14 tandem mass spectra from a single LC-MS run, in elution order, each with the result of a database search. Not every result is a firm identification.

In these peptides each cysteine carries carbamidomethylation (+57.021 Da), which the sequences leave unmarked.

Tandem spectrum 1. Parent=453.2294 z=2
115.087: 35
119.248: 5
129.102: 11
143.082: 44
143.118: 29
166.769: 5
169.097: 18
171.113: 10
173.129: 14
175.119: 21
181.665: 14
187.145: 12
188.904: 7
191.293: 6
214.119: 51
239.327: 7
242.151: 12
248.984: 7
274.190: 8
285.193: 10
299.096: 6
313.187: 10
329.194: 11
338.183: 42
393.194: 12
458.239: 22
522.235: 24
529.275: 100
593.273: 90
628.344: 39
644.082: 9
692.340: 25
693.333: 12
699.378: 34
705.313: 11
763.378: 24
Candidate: AAAVAEAM(+15.99)R [0.99]
Mods: oxidation on M8; Calculated mass: 904.4437 Da; Cleavages seen: 6 of 8; Species: Mycobacterium tuberculosis; Neutral mass: 904.444 Da
Ion assignments:
115.087: 35 "a(2)"
119.248: 5 "?"
129.102: 11 "?"
143.082: 44 "b(2)"
143.118: 29 "internal-AV-CO"
166.769: 5 "?"
169.097: 18 "?"
171.113: 10 "internal-AV"
173.129: 14 "?"
175.119: 21 "y(1)"
181.665: 14 "?"
187.145: 12 "?"
188.904: 7 "?"
191.293: 6 "?"
214.119: 51 "b(3)"
239.327: 7 "?"
242.151: 12 "internal-AAV"
248.984: 7 "?"
274.190: 8 "?"
285.193: 10 "a(4)"
299.096: 6 "?"
313.187: 10 "b(4)"
329.194: 11 "y(3)-CH4SO"
338.183: 42 "?"
393.194: 12 "y(3)"
458.239: 22 "y(4)-CH4SO"
522.235: 24 "y(4)"
529.275: 100 "y(5)-CH4SO"
593.273: 90 "y(5)"
628.344: 39 "y(6)-CH4SO"
644.082: 9 "?"
692.340: 25 "y(6)"
693.333: 12 "?"
699.378: 34 "y(7)-CH4SO"
705.313: 11 "?"
763.378: 24 "y(7)"

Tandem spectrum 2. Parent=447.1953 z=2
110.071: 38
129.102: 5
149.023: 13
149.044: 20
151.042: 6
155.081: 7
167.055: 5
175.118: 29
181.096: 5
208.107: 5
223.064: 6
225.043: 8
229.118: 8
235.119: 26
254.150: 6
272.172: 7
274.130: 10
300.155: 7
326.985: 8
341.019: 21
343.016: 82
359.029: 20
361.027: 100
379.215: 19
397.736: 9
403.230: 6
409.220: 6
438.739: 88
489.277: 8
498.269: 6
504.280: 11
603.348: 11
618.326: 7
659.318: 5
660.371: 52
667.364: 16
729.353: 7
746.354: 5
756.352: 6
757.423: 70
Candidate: M(+15.99)SSYYAR [0.90]
Mods: oxidation on M1; Calculated mass: 892.3749 Da; Cleavages seen: 4 of 6; Species: Mycobacterium tuberculosis; Neutral mass: 892.376 Da
Ion assignments:
110.071: 38 "?"
129.102: 5 "?"
149.023: 13 "?"
149.044: 20 "?"
151.042: 6 "?"
155.081: 7 "?"
167.055: 5 "?"
175.118: 29 "y(1)"
181.096: 5 "?"
208.107: 5 "?"
223.064: 6 "?"
225.043: 8 "?"
229.118: 8 "?"
235.119: 26 "?"
254.150: 6 "?"
272.172: 7 "?"
274.130: 10 "?"
300.155: 7 "?"
326.985: 8 "?"
341.019: 21 "?"
343.016: 82 "?"
359.029: 20 "?"
361.027: 100 "?"
379.215: 19 "?"
397.736: 9 "?"
403.230: 6 "?"
409.220: 6 "y(3)"
438.739: 88 "?"
489.277: 8 "?"
498.269: 6 "?"
504.280: 11 "?"
603.348: 11 "?"
618.326: 7 "?"
659.318: 5 "y(5)"
660.371: 52 "?"
667.364: 16 "?"
729.353: 7 "?"
746.354: 5 "y(6)"
756.352: 6 "?"
757.423: 70 "?"

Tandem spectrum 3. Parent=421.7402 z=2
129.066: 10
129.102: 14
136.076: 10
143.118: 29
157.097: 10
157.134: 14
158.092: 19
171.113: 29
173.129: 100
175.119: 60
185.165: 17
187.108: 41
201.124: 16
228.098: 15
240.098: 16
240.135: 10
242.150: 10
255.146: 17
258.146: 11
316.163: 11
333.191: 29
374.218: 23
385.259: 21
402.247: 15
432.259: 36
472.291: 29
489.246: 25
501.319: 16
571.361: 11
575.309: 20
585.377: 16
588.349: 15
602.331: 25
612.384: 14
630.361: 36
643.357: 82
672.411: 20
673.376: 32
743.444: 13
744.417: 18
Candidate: EQVTPIR [0.85]
Mods: none; Calculated mass: 841.4658 Da; Cleavages seen: 3 of 6; Species: Mycobacterium tuberculosis; Neutral mass: 841.466 Da
Ion assignments:
129.066: 10 "?"
129.102: 14 "?"
136.076: 10 "?"
143.118: 29 "?"
157.097: 10 "?"
157.134: 14 "?"
158.092: 19 "y(1)-NH3"
171.113: 29 "?"
173.129: 100 "?"
175.119: 60 "y(1)"
185.165: 17 "?"
187.108: 41 "?"
201.124: 16 "?"
228.098: 15 "?"
240.098: 16 "b(2)-H2O"
240.135: 10 "?"
242.150: 10 "?"
255.146: 17 "?"
258.146: 11 "?"
316.163: 11 "?"
333.191: 29 "?"
374.218: 23 "?"
385.259: 21 "y(3)"
402.247: 15 "?"
432.259: 36 "?"
472.291: 29 "?"
489.246: 25 "?"
501.319: 16 "?"
571.361: 11 "?"
575.309: 20 "?"
585.377: 16 "y(5)"
588.349: 15 "?"
602.331: 25 "?"
612.384: 14 "?"
630.361: 36 "?"
643.357: 82 "?"
672.411: 20 "?"
673.376: 32 "?"
743.444: 13 "?"
744.417: 18 "?"

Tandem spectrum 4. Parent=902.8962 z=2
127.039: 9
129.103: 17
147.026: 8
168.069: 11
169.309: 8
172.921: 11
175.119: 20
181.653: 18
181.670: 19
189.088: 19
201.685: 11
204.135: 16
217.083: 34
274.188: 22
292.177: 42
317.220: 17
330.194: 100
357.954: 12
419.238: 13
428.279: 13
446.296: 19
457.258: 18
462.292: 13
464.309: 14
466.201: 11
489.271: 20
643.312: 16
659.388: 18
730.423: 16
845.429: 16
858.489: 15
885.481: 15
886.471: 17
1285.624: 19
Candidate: SETDSPGNGDDAGIGDIGK [0.90]
Mods: none; Calculated mass: 1803.7759 Da; Cleavages seen: 8 of 18; Species: Mycobacterium tuberculosis; Neutral mass: 1803.778 Da
Ion assignments:
127.039: 9 "?"
129.103: 17 "y(1)-H2O"
147.026: 8 "?"
168.069: 11 "?"
169.309: 8 "?"
172.921: 11 "?"
175.119: 20 "?"
181.653: 18 "?"
181.670: 19 "?"
189.088: 19 "a(2)"
201.685: 11 "?"
204.135: 16 "y(2)"
217.083: 34 "b(2)"
274.188: 22 "?"
292.177: 42 "?"
317.220: 17 "y(3)"
330.194: 100 "?"
357.954: 12 "?"
419.238: 13 "?"
428.279: 13 "?"
446.296: 19 "?"
457.258: 18 "?"
462.292: 13 "?"
464.309: 14 "?"
466.201: 11 "?"
489.271: 20 "y(5)"
643.312: 16 "y(14)++"
659.388: 18 "y(7)"
730.423: 16 "y(8)"
845.429: 16 "y(9)"
858.489: 15 "?"
885.481: 15 "?"
886.471: 17 "?"
1285.624: 19 "y(14)"

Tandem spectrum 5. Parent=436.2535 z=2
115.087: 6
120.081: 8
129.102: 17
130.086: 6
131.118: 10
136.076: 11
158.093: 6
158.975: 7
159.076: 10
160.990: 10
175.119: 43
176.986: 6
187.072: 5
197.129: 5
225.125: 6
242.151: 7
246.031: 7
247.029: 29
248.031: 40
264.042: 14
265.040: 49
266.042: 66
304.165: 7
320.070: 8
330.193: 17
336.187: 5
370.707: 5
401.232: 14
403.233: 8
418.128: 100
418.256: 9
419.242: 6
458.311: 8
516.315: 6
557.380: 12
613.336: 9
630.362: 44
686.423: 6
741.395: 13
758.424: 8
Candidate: LQNLVER [0.99]
Mods: none; Calculated mass: 870.4923 Da; Cleavages seen: 6 of 6; Species: Mycobacterium tuberculosis; Neutral mass: 870.492 Da
Ion assignments:
115.087: 6 "?"
120.081: 8 "?"
129.102: 17 "?"
130.086: 6 "?"
131.118: 10 "?"
136.076: 11 "?"
158.093: 6 "y(1)-NH3"
158.975: 7 "?"
159.076: 10 "?"
160.990: 10 "?"
175.119: 43 "y(1)"
176.986: 6 "?"
187.072: 5 "?"
197.129: 5 "?"
225.125: 6 "b(2)-NH3"
242.151: 7 "b(2)"
246.031: 7 "?"
247.029: 29 "?"
248.031: 40 "?"
264.042: 14 "?"
265.040: 49 "?"
266.042: 66 "?"
304.165: 7 "y(2)"
320.070: 8 "?"
330.193: 17 "?"
336.187: 5 "?"
370.707: 5 "y(6)-H2O++"
401.232: 14 "?"
403.233: 8 "y(3)"
418.128: 100 "?"
418.256: 9 "?"
419.242: 6 "?"
458.311: 8 "?"
516.315: 6 "y(4)"
557.380: 12 "?"
613.336: 9 "y(5)-NH3"
630.362: 44 "y(5)"
686.423: 6 "?"
741.395: 13 "y(6)-NH3"
758.424: 8 "y(6)"

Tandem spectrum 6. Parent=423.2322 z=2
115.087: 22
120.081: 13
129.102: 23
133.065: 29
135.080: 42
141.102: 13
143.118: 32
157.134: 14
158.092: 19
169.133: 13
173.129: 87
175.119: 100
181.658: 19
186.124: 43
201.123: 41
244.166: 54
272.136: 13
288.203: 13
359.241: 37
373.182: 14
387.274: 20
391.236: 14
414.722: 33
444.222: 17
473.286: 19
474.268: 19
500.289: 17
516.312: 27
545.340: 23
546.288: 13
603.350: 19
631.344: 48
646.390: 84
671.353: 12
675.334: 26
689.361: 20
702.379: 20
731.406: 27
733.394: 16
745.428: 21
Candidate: RTDAINR [0.95]
Mods: none; Calculated mass: 844.4515 Da; Cleavages seen: 4 of 6; Species: Mycobacterium tuberculosis; Neutral mass: 844.450 Da
Ion assignments:
115.087: 22 "?"
120.081: 13 "?"
129.102: 23 "?"
133.065: 29 "?"
135.080: 42 "?"
141.102: 13 "?"
143.118: 32 "?"
157.134: 14 "?"
158.092: 19 "y(1)-NH3"
169.133: 13 "?"
173.129: 87 "?"
175.119: 100 "y(1)"
181.658: 19 "?"
186.124: 43 "?"
201.123: 41 "?"
244.166: 54 "?"
272.136: 13 "y(2)-NH3"
288.203: 13 "?"
359.241: 37 "?"
373.182: 14 "b(3)"
387.274: 20 "?"
391.236: 14 "?"
414.722: 33 "prec-NH3++"
444.222: 17 "b(4)"
473.286: 19 "y(4)"
474.268: 19 "?"
500.289: 17 "?"
516.312: 27 "?"
545.340: 23 "?"
546.288: 13 "?"
603.350: 19 "?"
631.344: 48 "?"
646.390: 84 "?"
671.353: 12 "b(6)"
675.334: 26 "?"
689.361: 20 "y(6)"
702.379: 20 "?"
731.406: 27 "?"
733.394: 16 "?"
745.428: 21 "?"

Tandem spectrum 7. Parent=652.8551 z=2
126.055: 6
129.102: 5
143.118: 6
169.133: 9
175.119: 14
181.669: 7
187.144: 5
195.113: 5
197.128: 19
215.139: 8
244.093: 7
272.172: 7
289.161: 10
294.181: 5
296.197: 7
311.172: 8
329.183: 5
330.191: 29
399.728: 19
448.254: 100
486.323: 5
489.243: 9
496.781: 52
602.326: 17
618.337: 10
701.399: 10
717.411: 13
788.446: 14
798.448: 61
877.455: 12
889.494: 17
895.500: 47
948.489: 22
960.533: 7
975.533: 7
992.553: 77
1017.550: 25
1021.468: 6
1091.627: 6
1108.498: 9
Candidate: TSVGATAVMVAAAR [0.99]
Mods: none; Calculated mass: 1303.6918 Da; Cleavages seen: 8 of 13; Species: Mycobacterium tuberculosis; Neutral mass: 1303.696 Da
Ion assignments:
126.055: 6 "?"
129.102: 5 "?"
143.118: 6 "?"
169.133: 9 "?"
175.119: 14 "y(1)"
181.669: 7 "?"
187.144: 5 "?"
195.113: 5 "?"
197.128: 19 "?"
215.139: 8 "?"
244.093: 7 "?"
272.172: 7 "?"
289.161: 10 "?"
294.181: 5 "?"
296.197: 7 "?"
311.172: 8 "?"
329.183: 5 "?"
330.191: 29 "?"
399.728: 19 "?"
448.254: 100 "?"
486.323: 5 "?"
489.243: 9 "?"
496.781: 52 "?"
602.326: 17 "y(13)++"
618.337: 10 "y(6)"
701.399: 10 "?"
717.411: 13 "y(7)"
788.446: 14 "y(8)"
798.448: 61 "?"
877.455: 12 "?"
889.494: 17 "y(9)"
895.500: 47 "?"
948.489: 22 "?"
960.533: 7 "y(10)"
975.533: 7 "?"
992.553: 77 "?"
1017.550: 25 "y(11)"
1021.468: 6 "?"
1091.627: 6 "?"
1108.498: 9 "?"
Apparently also in the isolation window: LTVPPPVIAENR (2+, m/z 653.38): 215.139 b(2); 289.161 y(2); 489.243 y(4); 701.399 y(6); 798.448 y(7); 895.500 y(8); 992.553 y(9); 1091.627 y(10)

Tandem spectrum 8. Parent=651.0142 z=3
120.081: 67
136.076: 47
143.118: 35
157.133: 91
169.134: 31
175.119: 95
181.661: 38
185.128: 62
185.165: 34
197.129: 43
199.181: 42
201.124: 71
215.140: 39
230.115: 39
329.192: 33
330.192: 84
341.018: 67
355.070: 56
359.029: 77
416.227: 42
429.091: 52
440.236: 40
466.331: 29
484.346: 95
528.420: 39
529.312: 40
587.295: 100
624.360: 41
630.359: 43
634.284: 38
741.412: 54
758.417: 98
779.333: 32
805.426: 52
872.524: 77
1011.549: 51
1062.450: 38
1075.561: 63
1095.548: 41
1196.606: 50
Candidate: ALATVDLATGDEAVAIHQR [0.90]
Mods: none; Calculated mass: 1950.0171 Da; Cleavages seen: 6 of 18; Species: Mycobacterium tuberculosis; Neutral mass: 1950.021 Da
Ion assignments:
120.081: 67 "?"
136.076: 47 "?"
143.118: 35 "?"
157.133: 91 "a(2)"
169.134: 31 "?"
175.119: 95 "y(1)"
181.661: 38 "?"
185.128: 62 "b(2)"
185.165: 34 "?"
197.129: 43 "?"
199.181: 42 "?"
201.124: 71 "?"
215.140: 39 "?"
230.115: 39 "?"
329.192: 33 "?"
330.192: 84 "?"
341.018: 67 "?"
355.070: 56 "?"
359.029: 77 "?"
416.227: 42 "?"
429.091: 52 "?"
440.236: 40 "y(3)"
466.331: 29 "?"
484.346: 95 "?"
528.420: 39 "?"
529.312: 40 "?"
587.295: 100 "?"
624.360: 41 "y(5)"
630.359: 43 "?"
634.284: 38 "?"
741.412: 54 "?"
758.417: 98 "?"
779.333: 32 "?"
805.426: 52 "?"
872.524: 77 "?"
1011.549: 51 "?"
1062.450: 38 "?"
1075.561: 63 "?"
1095.548: 41 "y(10)"
1196.606: 50 "y(11)"

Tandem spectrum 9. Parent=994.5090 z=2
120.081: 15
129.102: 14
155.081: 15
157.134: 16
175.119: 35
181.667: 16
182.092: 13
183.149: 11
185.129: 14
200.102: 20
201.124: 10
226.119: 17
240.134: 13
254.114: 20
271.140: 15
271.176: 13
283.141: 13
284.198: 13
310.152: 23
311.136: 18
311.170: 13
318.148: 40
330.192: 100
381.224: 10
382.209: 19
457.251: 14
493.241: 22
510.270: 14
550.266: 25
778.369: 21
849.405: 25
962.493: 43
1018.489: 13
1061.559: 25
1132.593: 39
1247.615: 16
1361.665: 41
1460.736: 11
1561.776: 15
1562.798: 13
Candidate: QAAGVTVNDAVLAMCAGALR [0.99]
Mods: only the fixed ones; Calculated mass: 1986.9979 Da; Cleavages seen: 12 of 19; Species: Mycobacterium tuberculosis; Neutral mass: 1987.003 Da
Ion assignments:
120.081: 15 "?"
129.102: 14 "?"
155.081: 15 "?"
157.134: 16 "internal-LA-CO"
175.119: 35 "y(1)"
181.667: 16 "?"
182.092: 13 "b(2)-H2O"
183.149: 11 "?"
185.129: 14 "internal-LA"
200.102: 20 "b(2)"
201.124: 10 "internal-VT"
226.119: 17 "?"
240.134: 13 "?"
254.114: 20 "b(3)-NH3"
271.140: 15 "b(3)"
271.176: 13 "y(2)-NH3"
283.141: 13 "?"
284.198: 13 "internal-AVL"
310.152: 23 "b(4)-H2O"
311.136: 18 "b(4)-NH3"
311.170: 13 "?"
318.148: 40 "?"
330.192: 100 "?"
381.224: 10 "?"
382.209: 19 "?"
457.251: 14 "?"
493.241: 22 "?"
510.270: 14 "b(6)-H2O"
550.266: 25 "?"
778.369: 21 "y(7)"
849.405: 25 "y(8)"
962.493: 43 "y(9)"
1018.489: 13 "?"
1061.559: 25 "y(10)"
1132.593: 39 "y(11)"
1247.615: 16 "y(12)"
1361.665: 41 "y(13)"
1460.736: 11 "y(14)"
1561.776: 15 "y(15)"
1562.798: 13 "?"

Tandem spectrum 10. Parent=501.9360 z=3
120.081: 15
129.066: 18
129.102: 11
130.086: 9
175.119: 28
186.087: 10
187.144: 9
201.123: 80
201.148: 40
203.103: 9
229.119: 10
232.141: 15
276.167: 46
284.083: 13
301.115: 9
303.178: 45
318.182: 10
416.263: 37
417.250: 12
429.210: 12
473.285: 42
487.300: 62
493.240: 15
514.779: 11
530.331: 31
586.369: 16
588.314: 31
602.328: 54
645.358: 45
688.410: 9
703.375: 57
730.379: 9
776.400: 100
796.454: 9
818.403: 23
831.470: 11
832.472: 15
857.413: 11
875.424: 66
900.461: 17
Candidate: AGSLFVDRPLGDTR [0.90]
Mods: none; Calculated mass: 1502.7841 Da; Cleavages seen: 5 of 13; Species: Mycobacterium tuberculosis; Neutral mass: 1502.786 Da
Ion assignments:
120.081: 15 "imm(F)"
129.066: 18 "b(2)"
129.102: 11 "?"
130.086: 9 "?"
175.119: 28 "y(1)"
186.087: 10 "?"
187.144: 9 "?"
201.123: 80 "?"
201.148: 40 "?"
203.103: 9 "?"
229.119: 10 "?"
232.141: 15 "?"
276.167: 46 "y(2)"
284.083: 13 "?"
301.115: 9 "?"
303.178: 45 "?"
318.182: 10 "?"
416.263: 37 "?"
417.250: 12 "?"
429.210: 12 "?"
473.285: 42 "?"
487.300: 62 "?"
493.240: 15 "?"
514.779: 11 "y(9)++"
530.331: 31 "?"
586.369: 16 "?"
588.314: 31 "y(10)++"
602.328: 54 "?"
645.358: 45 "?"
688.410: 9 "?"
703.375: 57 "?"
730.379: 9 "?"
776.400: 100 "?"
796.454: 9 "?"
818.403: 23 "?"
831.470: 11 "?"
832.472: 15 "?"
857.413: 11 "?"
875.424: 66 "?"
900.461: 17 "?"

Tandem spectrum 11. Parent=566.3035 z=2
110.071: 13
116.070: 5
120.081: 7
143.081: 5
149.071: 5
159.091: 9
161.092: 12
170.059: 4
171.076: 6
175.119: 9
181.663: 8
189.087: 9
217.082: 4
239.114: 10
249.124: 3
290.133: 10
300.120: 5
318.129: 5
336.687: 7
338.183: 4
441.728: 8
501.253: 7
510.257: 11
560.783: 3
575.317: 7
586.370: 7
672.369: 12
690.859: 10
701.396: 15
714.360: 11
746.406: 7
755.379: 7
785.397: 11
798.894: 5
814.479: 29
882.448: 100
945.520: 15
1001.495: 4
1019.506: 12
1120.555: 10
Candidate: WMIDNIAIR [0.99]
Mods: none; Calculated mass: 1130.5906 Da; Cleavages seen: 5 of 8; Species: Mycobacterium tuberculosis; Neutral mass: 1130.592 Da
Ion assignments:
110.071: 13 "?"
116.070: 5 "?"
120.081: 7 "?"
143.081: 5 "?"
149.071: 5 "?"
159.091: 9 "imm(W)"
161.092: 12 "?"
170.059: 4 "?"
171.076: 6 "?"
175.119: 9 "y(1)"
181.663: 8 "?"
189.087: 9 "?"
217.082: 4 "?"
239.114: 10 "?"
249.124: 3 "?"
290.133: 10 "a(2)"
300.120: 5 "b(2)-H2O"
318.129: 5 "b(2)"
336.687: 7 "?"
338.183: 4 "?"
441.728: 8 "?"
501.253: 7 "?"
510.257: 11 "?"
560.783: 3 "?"
575.317: 7 "?"
586.370: 7 "y(5)"
672.369: 12 "?"
690.859: 10 "?"
701.396: 15 "y(6)"
714.360: 11 "?"
746.406: 7 "?"
755.379: 7 "?"
785.397: 11 "?"
798.894: 5 "?"
814.479: 29 "y(7)"
882.448: 100 "?"
945.520: 15 "y(8)"
1001.495: 4 "?"
1019.506: 12 "?"
1120.555: 10 "?"
Apparently also in the isolation window: TSEFLTHPAFTQYR (3+, m/z 566.61): 189.087 b(2); 338.183 y(2); 714.360 y(5); 785.397 y(6); 882.448 y(7); 1019.506 y(8); 1120.555 y(9)

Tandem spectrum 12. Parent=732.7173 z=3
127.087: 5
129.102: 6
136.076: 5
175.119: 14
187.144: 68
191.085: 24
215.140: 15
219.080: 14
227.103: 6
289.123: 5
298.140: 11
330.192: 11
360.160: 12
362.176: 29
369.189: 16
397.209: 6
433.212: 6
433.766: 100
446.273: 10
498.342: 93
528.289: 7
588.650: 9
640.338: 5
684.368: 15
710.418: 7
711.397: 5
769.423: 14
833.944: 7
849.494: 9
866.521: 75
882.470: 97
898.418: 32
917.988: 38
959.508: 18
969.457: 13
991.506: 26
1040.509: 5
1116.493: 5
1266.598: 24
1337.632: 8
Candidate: TIM(+15.99)APEAVGESLDPRDPLLR [0.99]
Mods: oxidation on M3; Calculated mass: 2195.1256 Da; Cleavages seen: 9 of 19; Species: Mycobacterium tuberculosis; Neutral mass: 2195.130 Da
Ion assignments:
127.087: 5 "?"
129.102: 6 "?"
136.076: 5 "?"
175.119: 14 "y(1)"
187.144: 68 "a(2)"
191.085: 24 "internal-M(+15.99)A-CO"
215.140: 15 "b(2)"
219.080: 14 "internal-M(+15.99)A"
227.103: 6 "internal-PE"
289.123: 5 "?"
298.140: 11 "internal-APE"
330.192: 11 "?"
360.160: 12 "?"
362.176: 29 "b(3)"
369.189: 16 "internal-DPR"
397.209: 6 "internal-PEAV"
433.212: 6 "b(4)"
433.766: 100 "y(7)++"
446.273: 10 "?"
498.342: 93 "y(4)"
528.289: 7 "?"
588.650: 9 "?"
640.338: 5 "?"
684.368: 15 "y(12)++"
710.418: 7 "?"
711.397: 5 "?"
769.423: 14 "y(14)++"
833.944: 7 "y(15)++"
849.494: 9 "y(7)-NH3"
866.521: 75 "y(7)"
882.470: 97 "y(16)++"
898.418: 32 "?"
917.988: 38 "y(17)++"
959.508: 18 "y(18)-CH4SO++"
969.457: 13 "?"
991.506: 26 "y(18)++"
1040.509: 5 "?"
1116.493: 5 "?"
1266.598: 24 "?"
1337.632: 8 "?"

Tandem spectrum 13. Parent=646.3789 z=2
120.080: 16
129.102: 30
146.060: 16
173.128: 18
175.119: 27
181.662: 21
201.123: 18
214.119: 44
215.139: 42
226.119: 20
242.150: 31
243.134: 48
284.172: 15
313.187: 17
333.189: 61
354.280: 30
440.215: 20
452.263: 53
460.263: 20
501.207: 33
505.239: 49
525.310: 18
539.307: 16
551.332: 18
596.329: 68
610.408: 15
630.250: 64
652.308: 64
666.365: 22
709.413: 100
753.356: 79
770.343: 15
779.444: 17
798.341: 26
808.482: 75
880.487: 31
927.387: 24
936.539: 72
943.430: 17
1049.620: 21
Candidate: ELIQVLGHAGVR [0.99]
Mods: none; Calculated mass: 1290.7408 Da; Cleavages seen: 7 of 11; Species: Mycobacterium tuberculosis; Neutral mass: 1290.743 Da
Ion assignments:
120.080: 16 "?"
129.102: 30 "?"
146.060: 16 "?"
173.128: 18 "?"
175.119: 27 "y(1)"
181.662: 21 "?"
201.123: 18 "?"
214.119: 44 "?"
215.139: 42 "a(2)"
226.119: 20 "?"
242.150: 31 "?"
243.134: 48 "b(2)"
284.172: 15 "?"
313.187: 17 "?"
333.189: 61 "?"
354.280: 30 "?"
440.215: 20 "?"
452.263: 53 "?"
460.263: 20 "y(9)-NH3++"
501.207: 33 "?"
505.239: 49 "?"
525.310: 18 "y(10)++"
539.307: 16 "y(5)"
551.332: 18 "?"
596.329: 68 "y(6)"
610.408: 15 "?"
630.250: 64 "?"
652.308: 64 "?"
666.365: 22 "?"
709.413: 100 "y(7)"
753.356: 79 "?"
770.343: 15 "?"
779.444: 17 "?"
798.341: 26 "?"
808.482: 75 "y(8)"
880.487: 31 "?"
927.387: 24 "?"
936.539: 72 "y(9)"
943.430: 17 "?"
1049.620: 21 "y(10)"
Apparently also in the isolation window: RNDDEPAEM(+15.99)LSIADVEIDVPAHK (4+, m/z 645.81): 284.172 y(2); 452.263 y(4); 501.207 b(4); 551.332 y(5); 630.250 b(5); 779.444 y(7); 798.341 b(7); 927.387 b(8)

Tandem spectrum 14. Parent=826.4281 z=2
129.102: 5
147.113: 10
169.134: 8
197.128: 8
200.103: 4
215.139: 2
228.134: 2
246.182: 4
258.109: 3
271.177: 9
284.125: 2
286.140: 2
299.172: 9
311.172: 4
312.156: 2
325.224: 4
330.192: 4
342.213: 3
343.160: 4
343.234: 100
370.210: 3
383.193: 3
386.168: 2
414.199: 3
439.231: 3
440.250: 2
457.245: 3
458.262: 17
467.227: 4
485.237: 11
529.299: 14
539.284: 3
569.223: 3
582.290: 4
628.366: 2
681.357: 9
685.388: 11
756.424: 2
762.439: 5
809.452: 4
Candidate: M(+15.99)GSNAEFVVALLAASR [0.60]
Neutral mass: 1650.842 Da
Ion assignments: -

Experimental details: Sample: Mycobacterium tuberculosis H37Rv. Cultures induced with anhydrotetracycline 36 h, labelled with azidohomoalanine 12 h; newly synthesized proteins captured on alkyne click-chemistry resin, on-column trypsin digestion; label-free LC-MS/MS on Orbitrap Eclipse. The digesting enzyme was trypsin. The mass spectrometer was Orbitrap Eclipse.